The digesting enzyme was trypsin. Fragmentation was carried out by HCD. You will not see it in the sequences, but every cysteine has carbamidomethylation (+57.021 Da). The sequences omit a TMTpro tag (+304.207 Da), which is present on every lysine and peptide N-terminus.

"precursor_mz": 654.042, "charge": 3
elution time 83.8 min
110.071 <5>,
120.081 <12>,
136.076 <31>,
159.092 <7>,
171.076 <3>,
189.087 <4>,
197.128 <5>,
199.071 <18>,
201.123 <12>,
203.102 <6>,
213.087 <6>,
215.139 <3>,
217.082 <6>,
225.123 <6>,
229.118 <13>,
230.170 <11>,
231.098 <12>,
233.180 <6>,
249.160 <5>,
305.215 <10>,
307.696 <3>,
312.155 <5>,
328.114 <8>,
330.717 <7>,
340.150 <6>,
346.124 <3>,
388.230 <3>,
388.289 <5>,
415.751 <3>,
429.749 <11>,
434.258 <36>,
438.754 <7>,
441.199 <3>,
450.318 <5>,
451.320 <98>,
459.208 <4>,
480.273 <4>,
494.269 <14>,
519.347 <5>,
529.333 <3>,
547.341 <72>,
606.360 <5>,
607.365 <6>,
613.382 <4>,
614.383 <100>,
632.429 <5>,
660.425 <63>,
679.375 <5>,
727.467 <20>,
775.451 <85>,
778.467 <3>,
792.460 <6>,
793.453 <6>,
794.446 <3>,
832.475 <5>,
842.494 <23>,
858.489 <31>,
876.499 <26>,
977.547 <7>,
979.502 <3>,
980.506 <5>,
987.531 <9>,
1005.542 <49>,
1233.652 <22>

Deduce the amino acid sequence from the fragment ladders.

The precursor ion (m/z 654.042, charge 3+) has a neutral mass of 1959.104 Da.

The y ions, taken from the C-terminus, build up from water plus a proton (19.018):
y1 451.320: +432.302 = K(+304.21)
y2 614.383: +163.063 = Y
y3 727.467: +113.084 = L/I
y4 842.494: +115.027 = D
Last y ion to whole peptide (MH+): 1117.62 = a gap, not read here

b ions read from the N-terminal end; the starting point is a proton (1.007):
b1 434.258: +433.251 = E with the terminal +304.21
b2 547.341: +113.083 = L/I
b3 660.425: +113.084 = L/I
b4 775.451: +115.026 = D
b5 876.499: +101.048 = T
b6 1005.542: +129.043 = E
b8 1233.652: +228.110 = a mass that would fit D + L/I, or E + V, or M + P
Between the last b ion and the whole peptide (MH+ - H2O): 708.45 = a gap, not read here

Joining the ladders at b 1005.542 and y 842.494: 113.08 = L/I

Result: ELLDTELDLYK, 1959.106 Da (calculated). The steps do not tell L from I, so the letters chosen there are not shown by the ladders.

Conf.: firm
Marked peaks: 136.076 -> Imm-Y, 189.087 -> internal DT-CO, 199.071 -> internal DT-H2O, 201.123 -> internal LD-CO, 203.102 -> internal TE-CO, 213.087 -> internal TE-H2O, 217.082 -> internal DT, 229.118 -> internal LD, 231.098 -> internal TE, 305.215 -> whole tag, 307.696 -> y2 2+, 328.114 -> internal DTE-H2O, 346.124 -> internal DTE, 434.258 -> b1, 451.320 -> y1, 459.208 -> internal LDTE, 519.347 -> a2, 529.333 -> b2-H2O, 547.341 -> b2, 614.383 -> y2, 632.429 -> a3, 660.425 -> b3, 727.467 -> y3, 775.451 -> b4, 842.494 -> y4, 858.489 -> b5-H2O, 876.499 -> b5, 977.547 -> a6, 987.531 -> b6-H2O, 1005.542 -> b6, 1233.652 -> b8